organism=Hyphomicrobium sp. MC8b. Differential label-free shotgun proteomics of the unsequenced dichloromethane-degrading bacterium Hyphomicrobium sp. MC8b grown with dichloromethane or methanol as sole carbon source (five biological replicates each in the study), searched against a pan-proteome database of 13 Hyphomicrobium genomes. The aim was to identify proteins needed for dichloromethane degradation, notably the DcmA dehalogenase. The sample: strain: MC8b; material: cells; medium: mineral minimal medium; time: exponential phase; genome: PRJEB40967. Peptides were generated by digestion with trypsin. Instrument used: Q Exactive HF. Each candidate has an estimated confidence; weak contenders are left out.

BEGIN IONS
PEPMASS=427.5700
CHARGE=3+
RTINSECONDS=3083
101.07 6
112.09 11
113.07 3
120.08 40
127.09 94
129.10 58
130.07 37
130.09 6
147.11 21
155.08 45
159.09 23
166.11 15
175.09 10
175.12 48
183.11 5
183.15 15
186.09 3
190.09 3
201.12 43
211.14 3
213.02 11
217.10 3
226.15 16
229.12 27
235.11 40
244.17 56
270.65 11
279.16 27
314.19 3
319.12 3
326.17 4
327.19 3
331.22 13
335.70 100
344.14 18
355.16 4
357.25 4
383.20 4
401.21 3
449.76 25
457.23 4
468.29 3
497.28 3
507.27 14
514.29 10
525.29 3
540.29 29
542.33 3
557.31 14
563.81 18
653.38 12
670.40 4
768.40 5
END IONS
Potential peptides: {"GPLDLDLPERR": "99%"}
Modifications: none
Calculated mass: 1279.6884 Da
Precursor error: -0.2 ppm
Matched intensity: 62%
Bonds covered: 7 of 10
Protein: Ribonuclease R (rnr, N0B6R4)
Residues: 323-333
Residues the ladder does not order: G1-P2, L5-D6, P8-E9
Labelled peaks: immonium R-NH3 (112.09) | a2+ (127.09) | b2+ (155.08) | y2++ (166.11) | y1+ (175.12) | int PL-CO (183.15) | int LD-CO (201.12) | int PL (211.14) | int LD (229.12) | y4-NH3++ (270.65) | y4++ (279.16) | y2-NH3+ (314.19) | int PLD (326.17) | y5-NH3++ (327.19) | y2+ (331.22) | y5++ (335.70) | int DLD (344.14) | int PER (383.20) | y7++ (449.76) | int LDLD (457.23) | y8++ (507.27) | y4-NH3+ (540.29) | y4+ (557.31) | y9++ (563.81) | y5-NH3+ (653.38) | y5+ (670.40) | y6-NH3+ (768.40)